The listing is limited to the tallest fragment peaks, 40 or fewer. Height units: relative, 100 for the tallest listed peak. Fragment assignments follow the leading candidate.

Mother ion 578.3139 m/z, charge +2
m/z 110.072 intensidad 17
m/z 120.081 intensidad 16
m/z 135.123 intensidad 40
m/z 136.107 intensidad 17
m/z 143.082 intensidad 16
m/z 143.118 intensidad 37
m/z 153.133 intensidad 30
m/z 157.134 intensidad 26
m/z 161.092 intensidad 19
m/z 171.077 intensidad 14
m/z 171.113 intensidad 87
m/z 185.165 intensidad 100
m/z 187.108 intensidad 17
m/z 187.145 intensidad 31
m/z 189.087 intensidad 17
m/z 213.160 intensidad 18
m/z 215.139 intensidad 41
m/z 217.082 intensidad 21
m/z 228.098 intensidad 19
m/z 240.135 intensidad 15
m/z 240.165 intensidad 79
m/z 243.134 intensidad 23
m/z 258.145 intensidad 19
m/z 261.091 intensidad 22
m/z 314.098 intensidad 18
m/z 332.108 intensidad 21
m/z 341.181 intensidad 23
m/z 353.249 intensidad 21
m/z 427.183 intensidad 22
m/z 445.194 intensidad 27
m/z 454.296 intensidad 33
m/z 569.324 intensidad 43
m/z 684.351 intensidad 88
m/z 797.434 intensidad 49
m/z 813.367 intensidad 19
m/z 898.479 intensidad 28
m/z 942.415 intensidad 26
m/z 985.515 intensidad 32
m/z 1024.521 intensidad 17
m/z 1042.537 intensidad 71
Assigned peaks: 153.13 (y1 +K(+6.02)), 240.17 (y2 +S), 353.25 (y3 +I), 454.30 (y4 +T), 569.32 (y5 +D), 684.35 (y6 +D), 797.43 (y7 +I), 898.48 (y8 +T), 985.52 (y9 +S), 1042.54 (y10 +G), 171.11 (b2 +IG), 258.15 (b3 +S), 135.12 (y1-H2O), 136.11 (y1-NH3), 1024.52 (y10-H2O), 240.14 (b3-H2O), 341.18 (b4-H2O), 143.12 (a2), 161.09 (int. ST-CO), 171.08 (int. ST-H2O), 187.15 (int. TI-CO), 189.09 (int. ST), 215.14 (int. TI), 217.08 (int. DT), 314.10 (int. DDT-H2O), 332.11 (int. DDT), 445.19 (int. TIDD)
Plausible peptides:
* IGSTIDDTISK(+6.02), 0.99
Molecular formula: C42[13C]6H84N12O20; Intensity explained: 73%; Backbone bonds with an ion: 10 of 10; Species: Mus musculus; Precursor neutral mass: 1154.613 Da

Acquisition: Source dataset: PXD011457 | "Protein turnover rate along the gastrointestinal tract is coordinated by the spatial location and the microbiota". Biological source: Mus musculus. The sample was digested using trypsin. Frag. method: HCD.